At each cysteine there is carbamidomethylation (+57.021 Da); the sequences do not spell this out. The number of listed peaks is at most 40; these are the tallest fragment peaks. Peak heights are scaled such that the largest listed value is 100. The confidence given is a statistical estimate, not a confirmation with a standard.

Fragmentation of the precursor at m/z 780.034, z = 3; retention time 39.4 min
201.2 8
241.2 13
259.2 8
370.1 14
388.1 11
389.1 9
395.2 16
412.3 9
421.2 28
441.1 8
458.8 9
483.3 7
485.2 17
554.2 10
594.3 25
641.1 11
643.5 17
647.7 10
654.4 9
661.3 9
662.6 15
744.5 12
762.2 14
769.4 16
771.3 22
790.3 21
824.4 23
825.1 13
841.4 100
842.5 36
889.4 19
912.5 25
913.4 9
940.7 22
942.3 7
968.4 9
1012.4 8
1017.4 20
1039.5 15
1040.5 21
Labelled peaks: y(5) (485.2), y(8) (744.5), y(9) (841.4), y(9)++ (421.2), y(10) (912.5), y(11) (1040.5), y(21)++ (940.7), b(2) (259.2), b(3) (388.1), b(11) (1012.4), y(9)-NH3 (824.4), b(3)-H2O (370.1), b(4)-H2O (441.1), a(8) (771.3), y(9) iso1 (842.5), y(10) iso1 (913.4)
First choice: EEEAPGGEAAASQAQAPTSAPGGVR - 90%
Matched intensity: 54%; Cleavages seen: 9 of 24; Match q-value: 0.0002; Source protein: DNA polymerase epsilon subunit 4 (Pole4, Q9CQ36); Location: 14-38; Protein's organism: Mus musculus; Measured neutral mass: 2337.080 Da

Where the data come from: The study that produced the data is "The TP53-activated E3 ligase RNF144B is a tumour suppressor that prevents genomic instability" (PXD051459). In terms of species, the sample is from Mus musculus. Recorded for this sample: material: oncogene-expressing (E1A, HRas G12V) mouse embryonic fibroblasts; genotype: Rnf144b knockdown (shRNA); medium: DMEM with 10% FBS. Proteins were cut into peptides with trypsin. Note that the data were acquired on Orbitrap Eclipse with HCD fragmentation. Fragment tolerance: 0.5 m/z.